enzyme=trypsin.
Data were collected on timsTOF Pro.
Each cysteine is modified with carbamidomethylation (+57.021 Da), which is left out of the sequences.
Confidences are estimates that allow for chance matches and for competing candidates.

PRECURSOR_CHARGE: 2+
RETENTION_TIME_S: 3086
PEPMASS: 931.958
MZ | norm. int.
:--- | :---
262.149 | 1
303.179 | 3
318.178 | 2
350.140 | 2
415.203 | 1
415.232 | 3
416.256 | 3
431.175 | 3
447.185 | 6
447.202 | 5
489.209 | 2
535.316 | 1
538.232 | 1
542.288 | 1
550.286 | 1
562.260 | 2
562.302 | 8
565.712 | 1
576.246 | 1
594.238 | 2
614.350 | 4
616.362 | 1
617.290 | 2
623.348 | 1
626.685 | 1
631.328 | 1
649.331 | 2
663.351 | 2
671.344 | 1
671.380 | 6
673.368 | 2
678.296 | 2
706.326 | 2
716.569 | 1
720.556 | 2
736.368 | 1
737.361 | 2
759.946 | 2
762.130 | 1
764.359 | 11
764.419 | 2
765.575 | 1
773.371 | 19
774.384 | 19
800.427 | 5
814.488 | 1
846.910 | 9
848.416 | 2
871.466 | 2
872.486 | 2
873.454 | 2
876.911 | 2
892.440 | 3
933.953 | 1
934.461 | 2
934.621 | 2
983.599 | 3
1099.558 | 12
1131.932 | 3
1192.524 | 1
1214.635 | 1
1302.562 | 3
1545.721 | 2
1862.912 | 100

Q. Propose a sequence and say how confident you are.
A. LGFPFSDPMAEGPTIQR
Reliability: confident
Alternatives: none in contention

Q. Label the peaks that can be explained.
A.
1862.91 → precursor
773.37 → y14(2+)
1099.56 → y10
764.36 → b7
846.91 → y15(2+)
562.30 → b5
671.38 → y6
447.19 → int. PFSD
800.43 → y7
614.35 → y5
303.18 → y2
415.23 → b4
416.26 → y3
649.33 → b6
318.18 → b3
871.47 → y8
1545.72 → y14
736.37 → a7
550.29 → y10(2+)
1192.52 → b11
631.33 → b6-18

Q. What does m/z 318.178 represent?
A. m/z 318.178 is labelled b3, which refers to the first 3 residues (LGF), charge 1+.